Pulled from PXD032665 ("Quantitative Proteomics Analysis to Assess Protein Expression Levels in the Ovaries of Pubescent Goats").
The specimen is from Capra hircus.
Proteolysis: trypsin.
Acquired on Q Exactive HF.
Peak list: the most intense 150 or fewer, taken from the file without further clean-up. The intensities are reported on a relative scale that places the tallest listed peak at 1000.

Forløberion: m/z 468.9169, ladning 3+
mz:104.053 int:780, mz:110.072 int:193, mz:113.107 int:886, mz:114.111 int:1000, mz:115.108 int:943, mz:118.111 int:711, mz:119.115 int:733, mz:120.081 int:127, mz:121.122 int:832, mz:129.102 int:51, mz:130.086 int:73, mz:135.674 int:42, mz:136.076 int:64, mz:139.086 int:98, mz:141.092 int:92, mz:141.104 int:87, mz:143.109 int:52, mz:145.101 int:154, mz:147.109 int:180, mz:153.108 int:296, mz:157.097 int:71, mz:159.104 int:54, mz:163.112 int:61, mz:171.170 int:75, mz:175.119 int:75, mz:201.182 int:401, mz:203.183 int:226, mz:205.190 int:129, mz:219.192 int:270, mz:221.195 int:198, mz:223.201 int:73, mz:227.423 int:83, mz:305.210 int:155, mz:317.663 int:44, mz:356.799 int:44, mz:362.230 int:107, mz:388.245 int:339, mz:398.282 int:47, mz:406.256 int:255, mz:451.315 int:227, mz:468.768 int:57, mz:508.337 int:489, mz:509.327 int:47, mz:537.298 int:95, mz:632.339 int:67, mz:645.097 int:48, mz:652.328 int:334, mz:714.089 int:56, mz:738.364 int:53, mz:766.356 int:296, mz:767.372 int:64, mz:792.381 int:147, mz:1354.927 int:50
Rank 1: [iTRAQ8plex]-TMDNMGK[iTRAQ8plex]
Chance of being right: 0.99
Mass error: -5.2 ppm
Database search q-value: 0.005
Protein: Amine oxidase (LOC108634360, A0A452FN69)
Residues: 107-113
Species: Capra hircus
Fragment matches: imm(M) 104.053 | reporter 113.107 | reporter 114.111 | reporter 115.108 | reporter 118.111 | reporter 119.115 | reporter 121.122 | cleaved tag 305.210 | b1+ 406.256 | y1+ 451.315 | y2+ 508.337 | b2+ 537.298 | b3+ 652.328 | b4+ 766.356